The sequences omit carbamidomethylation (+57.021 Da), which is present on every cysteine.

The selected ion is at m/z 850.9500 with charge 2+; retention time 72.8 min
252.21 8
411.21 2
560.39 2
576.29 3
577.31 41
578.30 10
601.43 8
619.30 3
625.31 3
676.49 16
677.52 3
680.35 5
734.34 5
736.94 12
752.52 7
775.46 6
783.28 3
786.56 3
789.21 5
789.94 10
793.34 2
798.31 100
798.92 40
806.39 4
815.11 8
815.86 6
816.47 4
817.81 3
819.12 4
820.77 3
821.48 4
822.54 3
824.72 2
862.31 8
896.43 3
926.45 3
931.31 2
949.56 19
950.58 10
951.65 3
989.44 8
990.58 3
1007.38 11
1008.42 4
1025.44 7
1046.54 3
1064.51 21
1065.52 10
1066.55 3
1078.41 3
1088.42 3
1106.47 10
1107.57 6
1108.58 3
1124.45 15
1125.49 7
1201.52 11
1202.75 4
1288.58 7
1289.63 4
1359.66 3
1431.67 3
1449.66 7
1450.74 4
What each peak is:
y2	252.21
y5-NH3	560.39
y5	577.31
y5 M+1	578.30
y11²⁺	601.43
b6-H2O	619.30
y6	676.49
y6 M+1	677.52
y13²⁺	680.35
b7-H2O	734.34
y14²⁺	736.94
y7	775.46
y15²⁺	786.56
y8	862.31
b9	926.45
y9	949.56
y9 M+1	950.58
b10-H2O	1007.38
b10-H2O M+1	1008.42
b10	1025.44
y10-H2O	1046.54
y10	1064.51
y10 M+1	1065.52
b11-H2O	1106.47
b11-H2O M+1	1107.57
b11	1124.45
b11 M+1	1125.49
y11	1201.52
y12	1288.58
y12 M+1	1289.63
y13	1359.66
b14-H2O	1431.67
b14	1449.66
b14 M+1	1450.74
Top candidate: EVLASHDSSVVPLDAR[Label:13C(6)] (almost certain, 99%)
Molecular formula: C66[13C]6H119N21O26 | Calculated monoisotopic mass: 1699.8836 Da | Precursor mass error: +1.1 ppm | Explained intensity: 54% | Source protein: Conserved oligomeric Golgi complex subunit 6 (COG6, Q9Y2V7) | Protein positions: 451-466 | Organism: Homo sapiens | Precursor neutral mass: 1699.885 Da | Order not shown by the fragments: P12-D14, A15-R16

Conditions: Sample organism: Homo sapiens. Experimental condition: strain: RPE-1; material: cell lysate; extract: GFP nanotrap immunoprecipitation; silac channels: GFP (light), GFP-SNX3 (medium), GFP-SNX12 (heavy). The digesting enzyme was trypsin. Instrument: LTQ Orbitrap Velos, CID. Expect fragment mass errors of up to 0.5 m/z.